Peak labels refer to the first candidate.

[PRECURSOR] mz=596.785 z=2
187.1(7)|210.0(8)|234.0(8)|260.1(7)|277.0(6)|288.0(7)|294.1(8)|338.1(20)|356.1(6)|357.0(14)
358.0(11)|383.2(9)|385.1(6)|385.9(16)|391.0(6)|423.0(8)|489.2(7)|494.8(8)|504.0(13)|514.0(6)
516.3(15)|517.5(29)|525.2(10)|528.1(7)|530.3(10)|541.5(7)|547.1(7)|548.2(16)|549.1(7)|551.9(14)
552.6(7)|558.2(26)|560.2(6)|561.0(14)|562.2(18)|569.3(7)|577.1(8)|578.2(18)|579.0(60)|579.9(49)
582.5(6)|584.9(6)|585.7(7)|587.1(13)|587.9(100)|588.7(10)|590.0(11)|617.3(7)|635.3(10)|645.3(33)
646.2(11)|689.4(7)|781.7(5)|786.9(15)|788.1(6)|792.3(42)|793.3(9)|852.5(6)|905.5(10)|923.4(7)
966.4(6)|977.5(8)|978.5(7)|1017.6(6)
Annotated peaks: 187.1 [b2] | 260.1 [a3] | 288.0 [b3] | 338.1 [y2] | 383.2 [b4-H2O] | 504.0 [y8(2+)] | 530.3 [b5-H2O] | 548.2 [b5] | 549.1 [b5 isotope] | 558.2 [y4] | 587.9 [precursor-H2O(2+)] | 617.3 [b6-H2O] | 635.3 [b6] | 645.3 [y5] | 646.2 [y5 isotope] | 792.3 [y6] | 793.3 [y6 isotope] | 905.5 [y7]
Top candidate: GETLFSGYYR
Confidence: 0.99
Modified residues: none
Monoisotopic mass: 1191.5560 Da
Share of listed intensity explained: 40%
Observed mass: 1191.555 Da

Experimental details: Digestion: trypsin. The fragmentation method was CID. The fragment scans are low resolution (about ±0.5 m/z).